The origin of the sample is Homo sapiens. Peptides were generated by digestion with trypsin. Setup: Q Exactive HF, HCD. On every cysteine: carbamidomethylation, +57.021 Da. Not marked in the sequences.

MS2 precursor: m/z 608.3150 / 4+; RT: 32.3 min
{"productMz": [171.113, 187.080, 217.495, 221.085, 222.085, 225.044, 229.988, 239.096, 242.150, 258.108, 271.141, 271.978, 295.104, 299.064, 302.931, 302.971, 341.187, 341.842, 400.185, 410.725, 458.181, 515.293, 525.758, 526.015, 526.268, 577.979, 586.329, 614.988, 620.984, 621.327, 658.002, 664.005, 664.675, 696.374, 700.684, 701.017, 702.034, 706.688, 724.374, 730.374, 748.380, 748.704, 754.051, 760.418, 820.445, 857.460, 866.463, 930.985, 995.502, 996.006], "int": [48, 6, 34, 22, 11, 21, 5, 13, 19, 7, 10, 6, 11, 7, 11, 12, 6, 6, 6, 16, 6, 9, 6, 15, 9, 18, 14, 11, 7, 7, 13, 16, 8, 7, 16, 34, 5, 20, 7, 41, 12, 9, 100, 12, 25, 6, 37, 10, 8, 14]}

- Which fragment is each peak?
  - 515.293: y5
- 586.329: y6 +A
- 820.445: y8 +PH
- 410.725: y8 2+
- 696.374: y13 2+
- 760.418: y14 2+ +K
- 866.463: y16 2+ +PD
- 577.979: y16 3+
- 930.985: y17 2+ +E
- 620.984: y17 3+
- 995.502: y18 2+ +E
- 664.005: y18 3+
- 706.688: y19 3+ +Q
- 730.374: y20 3+ +A
- 754.051: y21 3+ +A
- 171.113: b2 +AV
- 242.150: b3 +A
- 857.460: y16-H2O 2+
- 258.108: int(QE)
- 271.141: int(AAQ)
- 400.185: int(AAQE)
- 996.006: y18 2+ M+1

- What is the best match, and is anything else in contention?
  AVAAQEEPDKEGKEKPHAGVSPR (prob. 99%)

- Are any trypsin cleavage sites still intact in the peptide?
  The missed-cleavage count is 2, with no cut after K10 and K13.

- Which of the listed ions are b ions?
  b2 and b3.

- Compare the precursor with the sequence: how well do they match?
  By calculation the m/z is 608.3148, which means an error of +0.4 ppm.

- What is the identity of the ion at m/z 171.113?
  What appears at m/z 171.113 is b2, namely the first 2 residues (AV), charge 1+.